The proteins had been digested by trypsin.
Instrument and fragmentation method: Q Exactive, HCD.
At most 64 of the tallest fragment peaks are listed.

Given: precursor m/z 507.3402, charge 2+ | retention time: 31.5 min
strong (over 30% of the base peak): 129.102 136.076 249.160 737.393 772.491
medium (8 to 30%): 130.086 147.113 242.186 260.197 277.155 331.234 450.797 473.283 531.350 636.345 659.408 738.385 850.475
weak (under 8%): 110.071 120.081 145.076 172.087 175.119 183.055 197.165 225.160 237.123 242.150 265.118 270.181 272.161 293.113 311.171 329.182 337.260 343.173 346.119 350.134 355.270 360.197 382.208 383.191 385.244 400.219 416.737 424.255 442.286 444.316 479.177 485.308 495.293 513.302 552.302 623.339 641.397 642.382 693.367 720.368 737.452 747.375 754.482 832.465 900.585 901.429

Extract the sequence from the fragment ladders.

The precursor sits at m/z 507.3402 with charge 2+, so the neutral mass is 1012.666 Da.

Here is the y series, read from the C-terminus and starting from water plus a proton (19.018):
y1 147.113: +128.095 = K
y2 260.197: +113.084 = L/I
y3 331.234: +71.037 = A
y4 444.316: +113.082 = L/I
y5 531.350: +87.034 = S
y6 659.408: +128.058 = Q
y7 772.491: +113.083 = L/I
y8 900.585: +128.094 = K
Delta (MH+ - last y): 113.09 = L/I

For the b series, read from the N-terminus and start from a proton (1.007):
b2 242.186: +241.179 = tentatively K + L/I, order unknown
b3 355.270: +113.084 = L/I
b ion 754.482: +399.212 = a stretch that the mass alone does not identify
Delta (MH+ - H2O - last b): 241.18 = tentatively K + L/I, order unknown

We match the spectrum to LKIQSIALK, calculated mass 1012.664 Da. Note that the steps do not separate L from I.

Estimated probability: 0.99
Labelled peaks: 129.102 [y1-H2O] | 772.491 [y7] | 450.797 [y8²⁺] | 659.408 [y6] | 242.186 [b2] | 147.113 [y1] | 531.350 [y5] | 260.197 [y2] | 130.086 [y1-NH3] | 331.234 [y3] | 754.482 [b7] | 642.382 [y6-NH3] | 355.270 [b3] | 900.585 [y8] | 641.397 [y6-H2O] | 400.219 [int. QSIA] | 329.182 [int. IQS] | 442.286 [y8-NH3²⁺] | 225.160 [b2-NH3] | 311.171 [int. IQS-H2O] | 272.161 [int. SIA] | 737.452 [b7-NH3] | 444.316 [y4] | 385.244 [int. SIAL] | 337.260 [b3-H2O]
Likely co-fragmented peptide: YLTYLNAR, 2+, precursor 507.27. Ions: 175.119 [y1] | 277.155 [b2] | 360.197 [y3] | 473.283 [y4] | 636.345 [y5] | 737.393 [y6] | 850.475 [y7]